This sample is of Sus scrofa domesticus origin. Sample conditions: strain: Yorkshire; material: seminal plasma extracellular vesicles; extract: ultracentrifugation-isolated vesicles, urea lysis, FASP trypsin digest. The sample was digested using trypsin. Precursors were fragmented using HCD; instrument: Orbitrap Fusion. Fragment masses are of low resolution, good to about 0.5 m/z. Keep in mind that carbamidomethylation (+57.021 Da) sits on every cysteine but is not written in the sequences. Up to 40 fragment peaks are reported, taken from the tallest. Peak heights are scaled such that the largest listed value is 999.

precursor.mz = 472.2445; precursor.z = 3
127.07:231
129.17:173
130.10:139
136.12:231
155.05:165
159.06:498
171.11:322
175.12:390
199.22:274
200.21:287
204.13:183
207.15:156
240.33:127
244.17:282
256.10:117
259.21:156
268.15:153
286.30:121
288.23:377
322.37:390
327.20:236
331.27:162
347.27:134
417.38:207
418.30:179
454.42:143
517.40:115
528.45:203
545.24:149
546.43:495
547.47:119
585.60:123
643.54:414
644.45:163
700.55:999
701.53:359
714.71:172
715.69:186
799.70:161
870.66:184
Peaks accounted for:
175.12	y1
288.23	y2
417.38	y3
546.43	y4
643.54	y5
322.37	y5 2+
700.55	y6
799.70	y7
870.66	y8
199.22	b2
545.24	b4
171.11	a2
517.40	a4
159.06	W immonium
547.47	y4 isotope
644.45	y5 isotope
701.53	y6 isotope
Match: VVWCAVGPEELR (confidence 0.99)
PTMs: only the fixed ones
Mass error: +3.0 ppm
Matched intensity: 58%
Observed mass: 1413.712 Da
Residues the ladder does not order: W3-C4